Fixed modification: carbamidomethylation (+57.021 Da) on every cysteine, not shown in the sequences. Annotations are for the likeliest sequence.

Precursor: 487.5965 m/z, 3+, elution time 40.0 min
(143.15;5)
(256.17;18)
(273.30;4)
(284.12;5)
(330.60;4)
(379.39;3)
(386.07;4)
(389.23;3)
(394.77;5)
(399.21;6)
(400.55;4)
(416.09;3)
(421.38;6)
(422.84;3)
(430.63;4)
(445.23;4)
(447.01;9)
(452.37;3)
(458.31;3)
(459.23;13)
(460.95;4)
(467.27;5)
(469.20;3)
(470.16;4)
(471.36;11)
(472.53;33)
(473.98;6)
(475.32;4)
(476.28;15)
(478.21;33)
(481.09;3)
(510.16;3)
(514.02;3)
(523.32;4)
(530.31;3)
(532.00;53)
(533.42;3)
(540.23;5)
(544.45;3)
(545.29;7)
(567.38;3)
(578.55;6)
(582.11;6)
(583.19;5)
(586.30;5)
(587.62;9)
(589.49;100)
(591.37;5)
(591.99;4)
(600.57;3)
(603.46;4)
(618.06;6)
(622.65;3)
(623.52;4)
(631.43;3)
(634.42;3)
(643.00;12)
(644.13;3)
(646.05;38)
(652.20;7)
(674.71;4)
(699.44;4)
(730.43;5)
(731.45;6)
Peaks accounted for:
545.29 y5
731.45 y7
532.00 y10²⁺
399.21 b4
730.43 b7
459.23 b9²⁺
471.36 y4-NH3
478.21 b10-H2O²⁺
Proposed peptide: VDALLAFGEGLAER
Certainty: 98%
Theoretical neutral mass: 1459.7671 Da
Mass error: +0.4 ppm
Intensity explained: 24%
Bond coverage: 3 of 13
Source protein: Nesprin-4 (Syne4, Q8CII8)
Position in protein: 150-163
Organism: Mus musculus
Observed mass: 1459.768 Da
Stretches of unproven order: V1-L4, L5-F7, G8-E9, G10-R14

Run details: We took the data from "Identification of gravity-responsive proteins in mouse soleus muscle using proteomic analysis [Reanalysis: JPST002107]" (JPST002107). The sample was obtained from Mus musculus. Sample details: strain: C57BL/6J; material: soleus muscle; treatment: hypergravity. Protein cleavage by trypsin. Data acquired on LTQ Orbitrap Elite. Fragment masses are of low resolution, good to about 0.5 m/z.